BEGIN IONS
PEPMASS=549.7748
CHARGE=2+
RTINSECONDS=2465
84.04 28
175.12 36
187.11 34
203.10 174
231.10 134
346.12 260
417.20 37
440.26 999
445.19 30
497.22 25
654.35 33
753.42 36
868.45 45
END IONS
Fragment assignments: 175.12 -> y1 +R, 440.26 -> y4 +PPA, 654.35 -> y6 +VD, 753.42 -> y7 +V, 868.45 -> y8 +D, 231.10 -> b2 +TE, 346.12 -> b3 +D, 445.19 -> b4 +V, 203.10 -> a2, 417.20 -> a4, 84.04 -> immonium E-18
First choice: TEDVVDPPAR
Probability correct: 0.99
Cleavages seen: 5 of 9
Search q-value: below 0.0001
Protein's organism: Chlamydomonas reinhardtii

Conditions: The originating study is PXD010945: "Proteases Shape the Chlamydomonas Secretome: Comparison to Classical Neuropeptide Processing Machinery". Sample from Chlamydomonas reinhardtii. Experimental condition: material: soluble secretome of mating gametes; extract: SDS-PAGE gel slice, tryptic digest. Digestion protease: trypsin. Recorded on Orbitrap Fusion.